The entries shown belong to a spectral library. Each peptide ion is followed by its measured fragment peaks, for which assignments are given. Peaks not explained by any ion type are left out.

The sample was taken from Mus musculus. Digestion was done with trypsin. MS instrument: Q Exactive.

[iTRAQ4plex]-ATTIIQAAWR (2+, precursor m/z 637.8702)
1059.595, 999 <y9> | 958.547, 594 <y8> | 857.500, 535 <y7> | 744.415, 930 <y6> | 644.411, 245 <b5> | 631.331, 449 <y5> | 628.866, 150 <p-H2O^2> | 614.304, 131 <y5-NH3> | 531.327, 388 <b4> | 513.316, 307 <b4-H2O>
503.273, 258 <y4> | 432.232, 132 <y3> | 418.242, 438 <b3> | 400.231, 451 <b3-H2O> | 344.172, 313 <y2-NH3> | 317.194, 160 <b2> | 216.146, 357 <b1> | 188.151, 306 <a1> | 175.119, 846 <y1> | 159.092, 311 <imm(W)>
158.092, 150 <y1-NH3> | 145.108, 583 <cleaved tag>
Probability correct: 99%

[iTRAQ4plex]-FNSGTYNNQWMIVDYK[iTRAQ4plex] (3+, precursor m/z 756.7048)
1170.529, 127 <b9> | 1153.504, 54 <b9-NH3> | 1098.584, 48 <y7> | 1042.471, 109 <b8> | 928.428, 173 <b7> | 912.499, 156 <y6> | 814.387, 99 <b6> | 796.376, 80 <b6-H2O> | 786.390, 49 <a6> | 781.458, 187 <y5>
668.374, 288 <y4> | 651.322, 244 <b5> | 633.312, 249 <b5-H2O> | 569.304, 269 <y3> | 550.274, 145 <b4> | 532.264, 59 <b4-H2O> | 493.253, 68 <b3> | 475.242, 66 <b3-H2O> | 454.278, 999 <y2> | 406.220, 82 <b2>
318.127, 50 <internal WM> | 292.178, 63 <b1> | 291.215, 419 <y1> | 290.132, 50 <internal WM-CO> | 159.092, 540 <imm(W)> | 145.108, 175 <cleaved tag> | 136.076, 350 <imm(Y)>
Probability correct: 99%

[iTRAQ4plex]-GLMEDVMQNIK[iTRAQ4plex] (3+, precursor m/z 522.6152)
920.436, 41 <b7> | 789.394, 346 <b6> | 777.446, 42 <y5> | 761.400, 67 <a6> | 690.325, 999 <b5> | 646.404, 74 <y4> | 629.374, 200 <y4-NH3> | 628.390, 52 <y4-H2O> | 575.298, 144 <b4> | 518.342, 229 <y3>
501.316, 65 <y3-NH3> | 446.255, 117 <b3> | 418.260, 41 <a3> | 404.299, 181 <y2> | 315.215, 114 <b2> | 291.215, 612 <y1> | 145.109, 72 <cleaved tag> | 104.053, 159 <imm(M)> | 101.071, 41 <imm(Q)>
Probability correct: 99%

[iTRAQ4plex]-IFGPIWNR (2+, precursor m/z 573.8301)
889.468, 999 <y7> | 872.442, 85 <y7-NH3> | 742.399, 427 <y6> | 725.373, 74 <y6-NH3> | 685.378, 187 <y5> | 672.421, 92 <b5> | 668.352, 47 <y5-NH3> | 644.426, 70 <a5> | 475.242, 108 <y3> | 462.283, 93 <b3>
458.214, 108 <y3-NH3> | 415.234, 36 <internal FGPI> | 405.261, 29 <b2> | 302.150, 34 <internal FGP> | 301.129, 32 <internal WN> | 289.162, 41 <y2> | 272.135, 80 <y2-NH3> | 268.165, 41 <internal GPI> | 258.193, 145 <b1> | 230.198, 110 <a1>
211.144, 30 <internal PI> | 183.149, 80 <internal PI-CO> | 175.119, 223 <y1> | 159.092, 122 <imm(W)> | 158.092, 43 <y1-NH3> | 145.108, 395 <cleaved tag> | 120.081, 28 <imm(F)>
Probability correct: 99%